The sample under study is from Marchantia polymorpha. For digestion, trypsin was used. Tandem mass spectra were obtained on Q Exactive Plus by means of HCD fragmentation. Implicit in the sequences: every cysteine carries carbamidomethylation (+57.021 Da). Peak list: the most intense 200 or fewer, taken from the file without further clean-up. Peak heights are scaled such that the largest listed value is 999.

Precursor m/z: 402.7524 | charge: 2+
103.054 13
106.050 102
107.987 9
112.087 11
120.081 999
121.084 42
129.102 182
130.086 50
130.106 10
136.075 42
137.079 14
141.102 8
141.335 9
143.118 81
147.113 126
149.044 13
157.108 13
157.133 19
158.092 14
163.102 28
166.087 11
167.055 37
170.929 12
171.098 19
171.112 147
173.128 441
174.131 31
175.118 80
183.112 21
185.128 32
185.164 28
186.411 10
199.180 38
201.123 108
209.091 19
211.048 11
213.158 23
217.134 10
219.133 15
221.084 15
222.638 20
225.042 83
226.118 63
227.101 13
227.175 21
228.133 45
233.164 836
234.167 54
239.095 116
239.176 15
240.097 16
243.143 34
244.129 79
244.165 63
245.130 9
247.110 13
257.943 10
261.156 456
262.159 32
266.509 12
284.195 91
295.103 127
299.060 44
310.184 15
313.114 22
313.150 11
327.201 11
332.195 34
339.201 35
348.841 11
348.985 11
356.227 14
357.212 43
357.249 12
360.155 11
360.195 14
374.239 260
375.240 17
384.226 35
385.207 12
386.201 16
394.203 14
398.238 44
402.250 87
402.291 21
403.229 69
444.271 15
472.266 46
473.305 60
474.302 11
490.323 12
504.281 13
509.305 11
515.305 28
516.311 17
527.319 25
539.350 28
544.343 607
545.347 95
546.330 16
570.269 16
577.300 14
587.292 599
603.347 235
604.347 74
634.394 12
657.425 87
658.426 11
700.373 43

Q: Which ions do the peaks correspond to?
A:
120.081,imm. F
121.084,imm. F isotope
129.102,y1-H2O
130.086,y1-NH3
130.106,y1-H2O isotope
143.118,internal-AV-CO
147.113,y1
157.133,internal-IA-CO
171.112,internal-AV
185.128,internal-IA
185.164,internal-VL-CO
213.158,internal-VL
228.133,internal-LN
233.164,a2
234.167,a2 isotope
243.143,b2-H2O
244.129,y2-NH3
245.130,y2-NH3 isotope
261.156,b2
262.159,b2 isotope
284.195,internal-IAV
327.201,internal-VLN
332.195,b3
356.227,y3-H2O
357.212,y3-NH3
374.239,y3
375.240,y3 isotope
398.238,internal-AVLN
473.305,y4
527.319,y5-NH3
544.343,b5
545.347,b5 isotope
657.425,y6
658.426,y6 isotope

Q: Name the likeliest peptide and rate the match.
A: FIAVLNK
P(correct): 99%

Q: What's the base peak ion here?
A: The ion imm. F accounts for m/z 120.081: the immonium ion of phenylalanine.